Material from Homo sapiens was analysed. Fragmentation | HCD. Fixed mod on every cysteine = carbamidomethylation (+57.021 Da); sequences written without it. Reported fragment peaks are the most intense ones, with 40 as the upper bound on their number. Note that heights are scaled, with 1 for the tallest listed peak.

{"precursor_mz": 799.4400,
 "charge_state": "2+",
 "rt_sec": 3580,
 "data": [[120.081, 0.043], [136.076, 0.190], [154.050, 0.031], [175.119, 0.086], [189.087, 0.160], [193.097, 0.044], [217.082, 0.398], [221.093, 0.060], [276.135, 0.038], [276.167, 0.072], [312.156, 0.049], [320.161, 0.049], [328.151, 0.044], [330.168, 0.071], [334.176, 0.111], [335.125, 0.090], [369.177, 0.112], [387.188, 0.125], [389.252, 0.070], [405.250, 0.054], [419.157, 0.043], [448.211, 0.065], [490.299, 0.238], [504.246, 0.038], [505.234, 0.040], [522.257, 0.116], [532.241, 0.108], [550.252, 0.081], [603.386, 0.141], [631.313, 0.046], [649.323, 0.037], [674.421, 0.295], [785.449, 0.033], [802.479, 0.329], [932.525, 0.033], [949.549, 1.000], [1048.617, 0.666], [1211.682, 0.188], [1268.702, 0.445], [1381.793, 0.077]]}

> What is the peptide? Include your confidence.
SELGYVFQAITLTR - 90%

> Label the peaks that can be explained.
175.119 = y1, 276.167 = y2, 389.252 = y3, 490.299 = y4, 603.386 = y5, 674.421 = y6, 802.479 = y7, 949.549 = y8, 1048.617 = y9, 1211.682 = y10, 1268.702 = y11, 1381.793 = y12, 217.082 = b2, 330.168 = b3, 387.188 = b4, 550.252 = b5, 649.323 = b6, 785.449 = y7-NH3, 932.525 = y8-NH3, 312.156 = b3-H2O, 369.177 = b4-H2O, 532.241 = b5-H2O, 631.313 = b6-H2O, 189.087 = a2, 522.257 = a5, 193.097 = int(GY-CO), 221.093 = int(GY), 276.135 = int(FQ), 320.161 = int(GYV), 334.176 = int(LGY), 120.081 = imm(F), 136.076 = imm(Y)

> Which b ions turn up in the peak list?
b2, b3, b4, b5 and b6.

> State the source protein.
Uroporphyrinogen decarboxylase (UROD, P06132), residues 129 to 142.

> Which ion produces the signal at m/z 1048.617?
The peak at m/z 1048.617 is the ion y9, which here means the last 9 residues (VFQAITLTR), charge 1+.

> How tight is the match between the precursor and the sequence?
The calculated value is m/z 799.4329, and the resulting error is +8.9 ppm.